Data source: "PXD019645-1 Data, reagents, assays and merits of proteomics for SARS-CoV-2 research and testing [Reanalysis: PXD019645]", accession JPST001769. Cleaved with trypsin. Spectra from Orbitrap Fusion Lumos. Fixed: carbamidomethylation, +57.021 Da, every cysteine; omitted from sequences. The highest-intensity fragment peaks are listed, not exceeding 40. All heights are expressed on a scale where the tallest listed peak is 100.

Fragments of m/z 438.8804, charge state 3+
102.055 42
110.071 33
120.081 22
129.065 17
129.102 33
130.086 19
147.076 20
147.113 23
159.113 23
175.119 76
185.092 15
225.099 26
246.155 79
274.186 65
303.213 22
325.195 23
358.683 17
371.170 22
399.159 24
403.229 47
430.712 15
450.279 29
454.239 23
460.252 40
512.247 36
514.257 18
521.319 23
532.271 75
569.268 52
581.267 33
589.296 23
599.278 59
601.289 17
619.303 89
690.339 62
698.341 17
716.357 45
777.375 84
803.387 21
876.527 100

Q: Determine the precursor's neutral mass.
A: 1313.619 Da, found by subtracting 1.00728 from the m/z and multiplying the difference by 3.

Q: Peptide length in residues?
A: Residue count: 12.

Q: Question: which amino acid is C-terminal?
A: Arginine (R).

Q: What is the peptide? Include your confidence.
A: SSSHLSPSEEVR
Conf.: almost certain, 99%

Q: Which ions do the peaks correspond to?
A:
imm E: 102.055
imm H: 110.071
a(2): 147.076
y(1): 175.119
internal SP: 185.092
internal SH: 225.099
y(2): 274.186
y(6)^2: 358.683
a(4): 371.170
b(4): 399.159
y(3): 403.229
b(5): 512.247
y(4)-H2O: 514.257
y(4): 532.271
b(6)-H2O: 581.267
b(6): 599.278
y(5)-H2O: 601.289
y(5): 619.303
y(6)-H2O: 698.341
y(6): 716.357
y(7): 803.387